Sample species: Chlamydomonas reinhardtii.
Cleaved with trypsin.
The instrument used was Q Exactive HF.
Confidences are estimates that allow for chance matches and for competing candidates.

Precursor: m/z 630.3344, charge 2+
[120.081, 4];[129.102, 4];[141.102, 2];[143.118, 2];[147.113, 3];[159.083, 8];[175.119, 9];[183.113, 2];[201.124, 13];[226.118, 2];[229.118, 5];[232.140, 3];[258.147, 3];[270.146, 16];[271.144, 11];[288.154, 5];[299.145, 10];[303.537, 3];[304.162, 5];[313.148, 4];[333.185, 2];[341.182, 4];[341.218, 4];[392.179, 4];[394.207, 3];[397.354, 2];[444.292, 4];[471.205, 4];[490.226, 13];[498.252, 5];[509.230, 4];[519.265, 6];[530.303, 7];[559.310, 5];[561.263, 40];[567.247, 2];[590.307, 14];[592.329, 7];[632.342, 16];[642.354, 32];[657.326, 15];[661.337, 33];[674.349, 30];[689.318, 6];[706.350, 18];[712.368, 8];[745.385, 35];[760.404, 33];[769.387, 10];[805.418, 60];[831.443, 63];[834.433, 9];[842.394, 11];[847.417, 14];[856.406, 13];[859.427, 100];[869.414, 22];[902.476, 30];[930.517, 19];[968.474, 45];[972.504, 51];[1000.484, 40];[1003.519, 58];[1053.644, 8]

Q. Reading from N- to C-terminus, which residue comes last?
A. Arginine (R).

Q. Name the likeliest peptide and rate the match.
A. {"SSLLNAIAGEER": "98%"}

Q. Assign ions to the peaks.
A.
175.119  y1
304.162  y2
490.226  y4
561.263  y5
674.349  y6
745.385  y7
859.427  y8
972.504  y9
288.154  b3
657.326  y6-NH3
842.394  y8-NH3
270.146  b3-H2O
498.252  b5-NH3
341.218  LLN internal